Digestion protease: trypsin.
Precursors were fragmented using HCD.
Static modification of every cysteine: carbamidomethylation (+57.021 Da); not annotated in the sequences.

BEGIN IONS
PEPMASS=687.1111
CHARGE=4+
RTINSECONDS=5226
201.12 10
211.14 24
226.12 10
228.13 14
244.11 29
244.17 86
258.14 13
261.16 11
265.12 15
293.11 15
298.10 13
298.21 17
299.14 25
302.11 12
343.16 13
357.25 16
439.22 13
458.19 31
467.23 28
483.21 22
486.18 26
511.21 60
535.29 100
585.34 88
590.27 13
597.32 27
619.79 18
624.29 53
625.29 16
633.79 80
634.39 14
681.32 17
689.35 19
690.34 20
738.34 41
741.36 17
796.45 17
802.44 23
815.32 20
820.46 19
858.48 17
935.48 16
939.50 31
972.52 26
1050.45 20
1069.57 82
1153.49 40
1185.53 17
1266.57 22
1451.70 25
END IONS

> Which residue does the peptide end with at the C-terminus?
K, lysine.

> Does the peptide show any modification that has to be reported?
The answer is no.

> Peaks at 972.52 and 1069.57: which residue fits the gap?
Gap of 97.05 observed, consistent with residue mass 97.05 for proline (P).

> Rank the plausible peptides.
HCGGVIGGWDNLLAIIPGGSSVPLMPK
Estimated confidence: 0.99

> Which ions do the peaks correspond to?
244.17 y2, 585.34 y5, 858.48 y8, 972.52 y10, 1069.57 y11, 535.29 y11(2+), 298.10 b2, 511.21 b5, 624.29 b6, 681.32 b7, 738.34 b8, 1153.49 b11, 1266.57 b12, 633.79 b12(2+), 935.48 b19-H2O(2+), 483.21 a5, 211.14 internal IP, 228.13 internal NL, 244.11 internal GW, 298.21 internal LLA, 299.14 internal PGGS, 302.11 internal WD, 343.16 internal DNL

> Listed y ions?
y2, y5, y8, y10 and y11.

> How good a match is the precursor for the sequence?
The calculated value is m/z 687.1108, and the resulting error is +0.4 ppm.

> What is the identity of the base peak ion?
The peak at m/z 535.29 is assigned to y11(2+), which represents the last 11 residues (PGGSSVPLMPK), charge 2+.

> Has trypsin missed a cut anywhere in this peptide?
Zero missed sites.